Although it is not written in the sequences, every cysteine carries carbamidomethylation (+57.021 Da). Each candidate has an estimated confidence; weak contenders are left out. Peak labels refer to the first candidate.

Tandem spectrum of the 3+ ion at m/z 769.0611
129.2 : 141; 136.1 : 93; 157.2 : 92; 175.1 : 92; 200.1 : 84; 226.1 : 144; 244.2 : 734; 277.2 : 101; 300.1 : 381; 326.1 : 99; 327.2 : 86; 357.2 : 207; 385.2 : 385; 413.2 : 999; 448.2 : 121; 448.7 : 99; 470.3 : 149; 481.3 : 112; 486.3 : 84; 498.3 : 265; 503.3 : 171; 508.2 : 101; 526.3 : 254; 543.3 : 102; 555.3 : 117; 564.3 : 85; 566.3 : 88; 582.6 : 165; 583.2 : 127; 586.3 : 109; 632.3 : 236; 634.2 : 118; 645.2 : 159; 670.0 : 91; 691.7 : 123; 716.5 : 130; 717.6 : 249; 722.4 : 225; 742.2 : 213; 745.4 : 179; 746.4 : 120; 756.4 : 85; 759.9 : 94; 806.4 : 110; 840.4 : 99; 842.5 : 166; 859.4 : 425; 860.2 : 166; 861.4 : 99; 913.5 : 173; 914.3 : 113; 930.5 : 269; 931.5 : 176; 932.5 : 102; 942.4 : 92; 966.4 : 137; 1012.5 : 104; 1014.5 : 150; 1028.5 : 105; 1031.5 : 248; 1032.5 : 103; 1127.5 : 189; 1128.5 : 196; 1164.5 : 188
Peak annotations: 175.1 (y1), 503.3 (y4), 632.3 (y5), 745.4 (y6), 859.4 (y7), 930.5 (y8), 1031.5 (y9), 913.5 (b9), 1012.5 (b10), 1127.5 (b11), 564.3 (b11(2+)), 1014.5 (y9-NH3), 555.3 (b11-H2O(2+)), 914.3 (b9+i), 931.5 (y8+i), 1032.5 (y9+i)
Peptide candidates:
  VGTSDKPIDVDFTANIEAEKR (prob. 0.99)
Modified residues: none; Molecular formula: C99H161N27O36; Calculated monoisotopic mass: 2304.1598 Da; Precursor error: +0.7 ppm; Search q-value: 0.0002; Protein's organism: Trichodesmium erythraeum; Neutral mass: 2304.161 Da; Stretches of unproven order: V1-D9, A18-K20

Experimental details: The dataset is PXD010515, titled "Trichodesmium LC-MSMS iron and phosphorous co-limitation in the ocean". The origin of the sample is Trichodesmium erythraeum IMS101. Experimental condition: strain: IMS101. enzyme=trypsin. Measurements were performed with Orbitrap Fusion as the instrument. Expect fragment mass errors of up to 0.5 m/z.